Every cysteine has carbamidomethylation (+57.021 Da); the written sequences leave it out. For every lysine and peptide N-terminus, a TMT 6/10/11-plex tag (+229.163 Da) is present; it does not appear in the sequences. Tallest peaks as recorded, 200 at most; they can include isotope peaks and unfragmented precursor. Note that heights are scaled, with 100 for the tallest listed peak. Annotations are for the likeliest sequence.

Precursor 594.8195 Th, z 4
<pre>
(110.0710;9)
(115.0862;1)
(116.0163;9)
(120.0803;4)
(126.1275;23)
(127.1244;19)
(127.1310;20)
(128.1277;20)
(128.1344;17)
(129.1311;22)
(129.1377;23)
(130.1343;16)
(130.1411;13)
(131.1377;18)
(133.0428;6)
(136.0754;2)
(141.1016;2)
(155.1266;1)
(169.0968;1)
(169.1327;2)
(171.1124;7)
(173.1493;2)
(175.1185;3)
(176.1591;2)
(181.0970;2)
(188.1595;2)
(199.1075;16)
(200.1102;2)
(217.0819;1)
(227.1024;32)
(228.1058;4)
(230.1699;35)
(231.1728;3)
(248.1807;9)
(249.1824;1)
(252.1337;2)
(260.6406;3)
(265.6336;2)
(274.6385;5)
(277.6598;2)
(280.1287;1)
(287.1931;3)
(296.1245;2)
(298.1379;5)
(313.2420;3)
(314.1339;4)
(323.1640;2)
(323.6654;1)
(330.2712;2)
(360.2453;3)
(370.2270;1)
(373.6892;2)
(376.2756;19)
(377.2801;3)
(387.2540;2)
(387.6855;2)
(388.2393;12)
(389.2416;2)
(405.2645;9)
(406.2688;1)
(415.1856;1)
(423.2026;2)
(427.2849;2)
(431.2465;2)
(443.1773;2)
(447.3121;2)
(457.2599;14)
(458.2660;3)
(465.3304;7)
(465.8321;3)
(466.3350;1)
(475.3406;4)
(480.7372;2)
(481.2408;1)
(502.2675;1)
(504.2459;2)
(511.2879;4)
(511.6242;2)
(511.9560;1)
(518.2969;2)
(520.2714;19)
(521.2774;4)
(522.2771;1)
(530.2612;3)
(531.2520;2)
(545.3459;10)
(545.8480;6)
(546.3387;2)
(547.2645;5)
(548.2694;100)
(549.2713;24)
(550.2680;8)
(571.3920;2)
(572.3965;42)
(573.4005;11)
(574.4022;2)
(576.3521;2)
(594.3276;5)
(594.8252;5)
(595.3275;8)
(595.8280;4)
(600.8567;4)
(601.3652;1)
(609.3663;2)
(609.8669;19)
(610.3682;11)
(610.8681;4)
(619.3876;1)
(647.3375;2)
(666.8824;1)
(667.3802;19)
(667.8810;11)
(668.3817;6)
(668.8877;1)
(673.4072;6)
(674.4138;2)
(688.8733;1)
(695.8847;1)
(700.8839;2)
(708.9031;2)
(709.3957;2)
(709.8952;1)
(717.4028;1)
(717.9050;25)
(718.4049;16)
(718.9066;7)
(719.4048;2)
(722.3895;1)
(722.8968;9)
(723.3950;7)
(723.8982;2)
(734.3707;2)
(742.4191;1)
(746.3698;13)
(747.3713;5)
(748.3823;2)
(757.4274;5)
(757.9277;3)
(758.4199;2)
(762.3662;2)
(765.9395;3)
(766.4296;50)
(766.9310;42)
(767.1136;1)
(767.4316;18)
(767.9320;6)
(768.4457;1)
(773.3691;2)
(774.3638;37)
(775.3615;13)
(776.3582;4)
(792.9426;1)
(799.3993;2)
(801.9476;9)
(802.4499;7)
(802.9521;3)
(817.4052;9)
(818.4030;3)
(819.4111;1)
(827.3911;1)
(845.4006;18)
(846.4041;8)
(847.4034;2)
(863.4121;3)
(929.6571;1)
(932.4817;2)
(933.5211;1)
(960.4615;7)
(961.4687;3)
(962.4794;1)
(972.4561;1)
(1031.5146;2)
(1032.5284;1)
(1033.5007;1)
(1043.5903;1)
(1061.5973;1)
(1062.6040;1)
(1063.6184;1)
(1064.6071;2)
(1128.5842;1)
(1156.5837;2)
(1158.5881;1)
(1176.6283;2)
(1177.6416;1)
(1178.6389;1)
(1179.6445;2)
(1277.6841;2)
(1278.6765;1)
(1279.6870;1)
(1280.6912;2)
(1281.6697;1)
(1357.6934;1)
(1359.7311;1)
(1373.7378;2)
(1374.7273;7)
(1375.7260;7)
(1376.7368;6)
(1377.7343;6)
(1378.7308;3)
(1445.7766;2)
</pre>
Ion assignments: reporter (126.1275), reporter (127.1244), reporter (127.1310), reporter (128.1277), reporter (128.1344), reporter (129.1311), reporter (129.1377), reporter (130.1343), reporter (130.1411), reporter (131.1377), imm. C(cam) (133.0428), int(AP-CO) (141.1016), int(AP) (169.0968), int(PT-CO) (171.1124), int(PT-H2O) (181.0970), int(PT) (199.1075), int(PT) M+1 (200.1102), int(TD) (217.0819), int(PE) (227.1024), int(PE) M+1 (228.1058), cleaved tag (230.1699), cleaved tag M+1 (231.1728), int(PEA-H2O) (280.1287), b1 (287.1931), int(PTD-H2O) (296.1245), int(PEA) (298.1379), int(PTD) (314.1339), a2 (360.2453), b2-H2O (370.2270), y1 (376.2756), y1 M+1 (377.2801), b2 (388.2393), b2 M+1 (389.2416), int(PTDE) (443.1773), y4(2+) (465.3304), y4(2+) M+1 (465.8321), y4(2+) M+2 (466.3350), y2 (475.3406), y9(3+) (511.2879), y9(3+) M+1 (511.6242), y9(3+) M+2 (511.9560), int(CK) (518.2969), a3 (520.2714), a3 M+1 (521.2774), a3 M+2 (522.2771), b3-H2O (530.2612), y5(2+) (545.3459), y5(2+) M+1 (545.8480), b3 (548.2694), b3 M+1 (549.2713), y3 (572.3965), y3 M+1 (573.4005), y3 M+2 (574.4022), y6-H2O(2+) (600.8567), y6(2+) (609.8669), y6(2+) M+1 (610.3682), y6(2+) M+2 (610.8681), int(ECK) (647.3375), y7(2+) (667.3802), y7(2+) M+1 (667.8810), y7(2+) M+2 (668.3817), y7(2+) M+3 (668.8877), y8-H2O(2+) (708.9031), y8-NH3(2+) (709.3957), y8-NH3(2+) M+1 (709.8952), y8(2+) (717.9050), y8(2+) M+1 (718.4049), y8(2+) M+2 (718.9066), y8(2+) M+3 (719.4048), a5 (746.3698), a5 M+1 (747.3713), y9-H2O(2+) (757.4274), y9-H2O(2+) M+1 (757.9277), int(DECK) (762.3662), y9(2+) (766.4296), y9(2+) M+1 (766.9310), y9(2+) M+2 (767.4316), y9(2+) M+3 (767.9320), b5 (774.3638), b5 M+1 (775.3615), b5 M+2 (776.3582), y10-H2O(2+) (792.9426), y10(2+) (801.9476), y10(2+) M+1 (802.4499), y10(2+) M+2 (802.9521), a6 (817.4052), a6 M+1 (818.4030), a6 M+2 (819.4111), b6-H2O (827.3911), b6 (845.4006), b6 M+1 (846.4041), b6 M+2 (847.4034), y4 (929.6571), int(PTDECK) (960.4615), int(PTDECK) M+1 (961.4687), int(PTDECK) M+2 (962.4794)
Top hit: GTCPEAPTDECKPVK
Estimated probability: 99%
Modified residues: only the fixed ones; Calculated monoisotopic mass: 2375.2434 Da; Precursor error: +2.3 ppm; Share of listed intensity explained: 78%; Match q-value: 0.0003; Organism: Homo sapiens; Observed mass: 2375.249 Da; Peptide ends: one end was not made by the enzyme

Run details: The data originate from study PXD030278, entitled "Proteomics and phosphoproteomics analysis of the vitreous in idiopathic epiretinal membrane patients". Material from Homo sapiens was analysed. Conditions of this sample: material: vitreous humor. The digestion used trypsin. Spectra from Orbitrap Exploris 480, fragmentation method HCD.